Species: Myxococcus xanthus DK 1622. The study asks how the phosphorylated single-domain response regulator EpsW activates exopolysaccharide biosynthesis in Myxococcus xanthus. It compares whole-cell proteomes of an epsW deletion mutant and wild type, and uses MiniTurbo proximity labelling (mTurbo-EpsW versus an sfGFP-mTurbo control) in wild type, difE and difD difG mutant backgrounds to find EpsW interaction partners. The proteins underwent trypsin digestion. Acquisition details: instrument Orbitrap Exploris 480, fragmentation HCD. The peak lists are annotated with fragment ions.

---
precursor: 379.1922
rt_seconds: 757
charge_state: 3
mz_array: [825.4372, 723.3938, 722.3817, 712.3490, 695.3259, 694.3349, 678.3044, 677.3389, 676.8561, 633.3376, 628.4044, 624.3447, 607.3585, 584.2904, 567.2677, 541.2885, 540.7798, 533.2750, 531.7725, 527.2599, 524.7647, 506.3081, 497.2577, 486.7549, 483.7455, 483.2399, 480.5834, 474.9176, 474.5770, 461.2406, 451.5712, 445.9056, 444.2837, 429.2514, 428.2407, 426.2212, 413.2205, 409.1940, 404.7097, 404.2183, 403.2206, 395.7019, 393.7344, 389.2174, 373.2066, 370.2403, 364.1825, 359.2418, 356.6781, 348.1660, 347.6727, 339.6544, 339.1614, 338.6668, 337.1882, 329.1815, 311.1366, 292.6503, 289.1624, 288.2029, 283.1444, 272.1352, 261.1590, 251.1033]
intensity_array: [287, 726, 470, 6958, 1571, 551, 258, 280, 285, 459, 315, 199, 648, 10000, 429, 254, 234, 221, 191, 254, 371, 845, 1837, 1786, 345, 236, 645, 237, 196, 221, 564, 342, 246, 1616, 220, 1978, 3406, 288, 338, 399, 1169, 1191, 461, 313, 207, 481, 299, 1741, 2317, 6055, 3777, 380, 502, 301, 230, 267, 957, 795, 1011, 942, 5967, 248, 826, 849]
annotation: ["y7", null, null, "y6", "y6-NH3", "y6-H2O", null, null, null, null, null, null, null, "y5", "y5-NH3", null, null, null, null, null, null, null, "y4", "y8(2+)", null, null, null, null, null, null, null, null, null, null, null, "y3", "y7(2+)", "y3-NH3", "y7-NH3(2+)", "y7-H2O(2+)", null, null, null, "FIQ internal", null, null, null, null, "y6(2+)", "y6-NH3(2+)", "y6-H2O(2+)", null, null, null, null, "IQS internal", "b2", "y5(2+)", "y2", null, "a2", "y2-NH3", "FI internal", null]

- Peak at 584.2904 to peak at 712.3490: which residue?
  It works out to 128.0586, which fits glutamine (Q) (residue mass 128.0586).

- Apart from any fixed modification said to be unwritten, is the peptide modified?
  No reportable modification.

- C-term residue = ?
  R, that is, arginine.

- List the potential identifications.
  YFIQSAHNR
Reliability: 0.99
Another precursor seems to contribute: ASSGKNDKDTFALR [z=4] - y2 288.2029, y3 359.2418, y4 506.3081, y5 607.3585, y6 722.3817